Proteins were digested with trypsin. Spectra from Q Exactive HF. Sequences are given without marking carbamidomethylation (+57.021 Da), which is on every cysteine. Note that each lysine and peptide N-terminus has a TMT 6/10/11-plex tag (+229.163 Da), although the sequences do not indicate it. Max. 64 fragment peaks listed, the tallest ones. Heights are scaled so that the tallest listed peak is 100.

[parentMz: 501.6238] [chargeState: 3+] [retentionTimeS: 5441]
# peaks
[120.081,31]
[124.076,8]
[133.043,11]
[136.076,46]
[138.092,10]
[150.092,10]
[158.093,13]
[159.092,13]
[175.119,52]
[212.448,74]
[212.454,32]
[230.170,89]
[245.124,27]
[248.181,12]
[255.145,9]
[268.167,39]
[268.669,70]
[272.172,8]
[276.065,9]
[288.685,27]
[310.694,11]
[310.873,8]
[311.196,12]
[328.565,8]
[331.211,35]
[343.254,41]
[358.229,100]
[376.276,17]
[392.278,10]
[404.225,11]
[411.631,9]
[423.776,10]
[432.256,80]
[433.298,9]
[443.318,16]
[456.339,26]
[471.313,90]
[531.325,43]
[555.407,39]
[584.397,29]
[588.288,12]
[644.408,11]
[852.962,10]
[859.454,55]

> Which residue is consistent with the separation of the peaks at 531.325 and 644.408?
The residue mass of leucine or isoleucine (L/I) is 113.084, which matches the gap of 113.083.

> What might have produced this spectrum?
QLLCDLVGISR [secure]

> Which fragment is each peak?
y1 = 175.119 | y4 = 432.256 | y5 = 531.325 | y6 = 644.408 | b1 = 358.229 | b2 = 471.313 | b3 = 584.397 | b5 = 859.454 | y1-NH3 = 158.093 | y2-NH3 = 245.124 | a2 = 443.318 | int. CD = 276.065 | C(cam) immonium = 133.043 | intact tag = 230.170

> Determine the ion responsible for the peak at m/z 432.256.
The peak at m/z 432.256 is the ion y4, which here means the last 4 residues (GISR), charge 1+.

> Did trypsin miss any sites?
None.

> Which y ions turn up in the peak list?
y1, y4, y5 and y6.